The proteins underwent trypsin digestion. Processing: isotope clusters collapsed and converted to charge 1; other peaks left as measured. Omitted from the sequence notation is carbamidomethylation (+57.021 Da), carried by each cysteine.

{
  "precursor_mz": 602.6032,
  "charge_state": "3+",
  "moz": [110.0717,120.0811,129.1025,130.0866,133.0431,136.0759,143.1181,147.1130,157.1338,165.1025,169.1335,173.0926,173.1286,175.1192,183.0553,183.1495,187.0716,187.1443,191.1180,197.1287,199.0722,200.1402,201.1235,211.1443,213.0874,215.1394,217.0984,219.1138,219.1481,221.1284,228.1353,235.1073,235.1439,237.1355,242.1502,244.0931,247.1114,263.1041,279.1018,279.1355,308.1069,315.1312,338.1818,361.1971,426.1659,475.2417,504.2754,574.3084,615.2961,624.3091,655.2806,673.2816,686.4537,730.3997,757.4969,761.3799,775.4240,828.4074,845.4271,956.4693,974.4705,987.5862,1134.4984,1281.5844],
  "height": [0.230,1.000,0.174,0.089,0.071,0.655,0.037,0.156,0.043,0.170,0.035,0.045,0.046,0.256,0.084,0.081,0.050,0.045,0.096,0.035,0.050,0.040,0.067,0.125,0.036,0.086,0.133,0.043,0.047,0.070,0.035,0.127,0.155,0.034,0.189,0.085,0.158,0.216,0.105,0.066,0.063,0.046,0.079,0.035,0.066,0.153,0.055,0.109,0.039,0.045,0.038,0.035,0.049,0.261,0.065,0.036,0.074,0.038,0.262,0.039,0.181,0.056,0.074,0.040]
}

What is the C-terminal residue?
R, that is, arginine.

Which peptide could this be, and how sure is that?
1) FDYVFCEN(deam)GVVHYR | 0.99

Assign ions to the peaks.
110.0717 = immonium H, 120.0811 = immonium F, 133.0431 = immonium C(cam), 136.0759 = immonium Y, 175.1192 = y1, 235.1073 = a2, 237.1355 = VH internal, 263.1041 = b2, 308.1069 = FC internal, 338.1818 = y2, 426.1659 = b3, 475.2417 = y3, 574.3084 = y4, 730.3997 = y6, 828.4074 = y7-NH3, 845.4271 = y7, 974.4705 = y8, 1134.4984 = y9

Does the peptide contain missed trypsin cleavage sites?
None present.

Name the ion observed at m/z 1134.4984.
Ion y9 is the peak at m/z 1134.4984: the last 9 residues (CENGVVHYR), charge 1+.